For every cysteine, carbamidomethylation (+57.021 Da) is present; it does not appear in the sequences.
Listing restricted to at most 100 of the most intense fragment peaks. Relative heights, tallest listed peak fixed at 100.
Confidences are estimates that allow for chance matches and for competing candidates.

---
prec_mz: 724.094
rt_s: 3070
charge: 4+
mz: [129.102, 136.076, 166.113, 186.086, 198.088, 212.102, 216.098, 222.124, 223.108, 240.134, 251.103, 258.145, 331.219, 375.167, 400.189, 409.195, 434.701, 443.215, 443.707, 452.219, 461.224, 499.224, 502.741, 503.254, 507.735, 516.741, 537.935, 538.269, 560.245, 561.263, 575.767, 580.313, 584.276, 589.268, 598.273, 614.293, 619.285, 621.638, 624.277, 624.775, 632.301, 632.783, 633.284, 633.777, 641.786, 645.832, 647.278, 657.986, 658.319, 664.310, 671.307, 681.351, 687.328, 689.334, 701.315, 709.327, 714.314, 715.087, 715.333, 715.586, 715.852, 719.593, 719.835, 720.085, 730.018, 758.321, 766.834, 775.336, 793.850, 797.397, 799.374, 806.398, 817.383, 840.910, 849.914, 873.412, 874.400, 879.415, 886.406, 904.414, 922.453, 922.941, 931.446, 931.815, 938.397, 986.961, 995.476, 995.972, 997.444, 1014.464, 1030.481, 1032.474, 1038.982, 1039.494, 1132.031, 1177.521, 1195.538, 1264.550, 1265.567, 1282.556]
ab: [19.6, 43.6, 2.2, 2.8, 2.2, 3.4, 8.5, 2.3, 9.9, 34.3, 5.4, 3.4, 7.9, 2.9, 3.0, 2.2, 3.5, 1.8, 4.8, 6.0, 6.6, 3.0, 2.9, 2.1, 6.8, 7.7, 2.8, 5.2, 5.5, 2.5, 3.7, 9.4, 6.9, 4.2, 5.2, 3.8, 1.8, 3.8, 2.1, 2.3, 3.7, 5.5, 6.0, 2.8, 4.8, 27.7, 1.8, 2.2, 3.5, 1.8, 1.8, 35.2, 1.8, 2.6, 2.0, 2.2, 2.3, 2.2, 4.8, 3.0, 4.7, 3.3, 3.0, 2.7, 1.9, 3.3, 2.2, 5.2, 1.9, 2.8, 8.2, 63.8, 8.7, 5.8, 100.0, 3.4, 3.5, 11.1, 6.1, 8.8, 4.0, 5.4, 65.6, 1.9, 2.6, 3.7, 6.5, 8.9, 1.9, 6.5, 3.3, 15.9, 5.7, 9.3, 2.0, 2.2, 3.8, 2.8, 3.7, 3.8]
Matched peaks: 849.914: y15++; 931.446: y16++; 806.398: y14++; 136.076: Y immonium; 681.351: y12++; 240.134: b2-H2O+; 645.832: y11++; 1032.474: b9+; 879.415: y23+++; 223.108: internal-YS-CO; 580.313: y10++; 995.972: y17++ isotope; 904.414: b8+; 817.383: b7+; 216.098: internal-QS; 799.374: b7-H2O+; 331.219: y2+; 516.741: b9++; 507.735: b9-H2O++; 995.476: y17++; 1014.464: b9-H2O+; 886.406: b8-H2O+; 452.219: b4-NH3+; 633.284: b11-H2O++ isotope; 840.910: y15-H2O++; 1038.982: y18++; 632.783: b11-H2O++; 560.245: internal-PNYGQ; 922.941: y16-NH3++; 251.103: internal-YS; 538.269: y14+++ isotope; 598.273: b10++; 641.786: b11++; 443.707: b8-H2O++; 589.268: b10-H2O++; 1195.538: b10+; 614.293: b5-H2O+; 986.961: y17-NH3++; 632.301: b5+; 212.102: internal-PN; 258.145: b2+; 719.593: parent-H2O++++; 758.321: b13-NH3++; 1030.481: y18-NH3++; 400.189: b7-H2O++; 719.835: parent-NH3++++; 375.167: internal-PNY; 797.397: y14-H2O++; 1264.550: b11-H2O+; 537.935: y14+++; 186.086: internal-GQ; 720.085: parent-NH3++++ isotope; 714.314: b12-H2O++; 166.113: y2++; 766.834: b13++; 198.088: internal-QS-H2O; 1177.521: b10-H2O+; 409.195: b7++; 647.278: internal-PNYGQS; 671.307: b6-H2O+
Candidates, best first:
1. EKPNYGQSQYSYSAMSNLVTQADRR, 0.99
PTMs: none; Monoisotopic mass: 2892.3461 Da; Matched intensity: 82%; Bonds covered: 11 of 24; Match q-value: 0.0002; Protein: Pre-mRNA-splicing factor brr2 (brr2, Q9UT24); Residues: 21-45; Taxon: Schizosaccharomyces pombe; Measured neutral mass: 2892.347 Da; Order taken from the database: E1-K2, P3-Y5, G6-Q7, Y12-S13, S16-D23

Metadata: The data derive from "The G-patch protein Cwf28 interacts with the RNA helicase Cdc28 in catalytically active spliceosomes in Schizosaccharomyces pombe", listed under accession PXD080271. Biological source: Schizosaccharomyces pombe. Recorded for this sample: strain: h- cwf28-TAP::KanMX4; genotype: Cwf28 C-terminally TAP-tagged; material: tandem affinity purification eluate from cells; treatment: bait: Cwf28-TAP; medium: YE + 5S, 32 °C; extract: tandem affinity purification, tryptic digest. Peptides were generated by digestion with trypsin. Instrument: LTQ Orbitrap Elite, HCD.